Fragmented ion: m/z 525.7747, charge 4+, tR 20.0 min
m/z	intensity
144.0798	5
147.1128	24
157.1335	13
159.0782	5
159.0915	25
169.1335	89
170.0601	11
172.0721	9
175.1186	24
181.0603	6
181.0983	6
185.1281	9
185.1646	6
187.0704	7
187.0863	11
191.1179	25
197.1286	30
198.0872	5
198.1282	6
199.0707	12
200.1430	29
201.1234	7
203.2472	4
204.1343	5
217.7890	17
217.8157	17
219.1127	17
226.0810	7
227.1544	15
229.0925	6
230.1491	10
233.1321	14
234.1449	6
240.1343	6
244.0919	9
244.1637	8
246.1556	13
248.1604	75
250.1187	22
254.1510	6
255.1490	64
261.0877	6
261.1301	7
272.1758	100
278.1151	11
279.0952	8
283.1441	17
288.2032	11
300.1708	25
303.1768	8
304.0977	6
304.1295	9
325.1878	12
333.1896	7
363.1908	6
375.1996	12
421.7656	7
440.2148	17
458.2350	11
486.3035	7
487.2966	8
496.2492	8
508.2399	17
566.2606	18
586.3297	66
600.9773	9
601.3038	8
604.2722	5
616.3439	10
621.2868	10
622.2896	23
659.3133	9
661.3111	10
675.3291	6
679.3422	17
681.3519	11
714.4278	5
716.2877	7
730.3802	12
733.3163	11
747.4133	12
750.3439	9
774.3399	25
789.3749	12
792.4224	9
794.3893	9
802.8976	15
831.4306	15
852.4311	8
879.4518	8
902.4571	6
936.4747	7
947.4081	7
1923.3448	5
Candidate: WLPVQDSSTEDKKPGERK [fairly high]
Modified residues: none | Calculated monoisotopic mass: 2099.0647 Da | Precursor mass error: +2.4 ppm | Share of listed intensity explained: 24% | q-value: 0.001 | Neutral mass: 2099.070 Da | Order not shown by the fragments: W1-L2, Q5-D6, S7-D11, P14-R17
Fragment assignments:
147.1128,y1
159.0915,Imm-W
272.1758,a2
300.1708,b2
325.1878,PVQ internal
421.7656,y7++
440.2148,PVQD internal
586.3297,y5
600.9773,y16+++
681.3519,y12++
714.4278,y6
794.3893,y14-NH3++
802.8976,y14++
852.4311,y15++
Probable co-eluting peptide: NYDYYASR (2+, m/z 526.23): y1 175.1186, b2 278.1151, y3 333.1896, y4 496.2492, y5 659.3133, y6 774.3399

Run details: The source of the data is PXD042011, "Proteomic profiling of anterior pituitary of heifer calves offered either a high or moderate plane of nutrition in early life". Taxonomy: Bos taurus. The study asks how an enhanced plane of nutrition in early life affects the anterior pituitary proteome of heifer calves. Calves were fed a high or moderate plane of nutrition from 3 to 21 weeks of age. Anterior pituitary tissue was then harvested for label-free proteomics. Conditions of this sample: material: anterior pituitary; time: 21 weeks of age. Digestion enzyme: trypsin. The peptide ions were fragmented by HCD; the mass spectrometer was Q Exactive HF.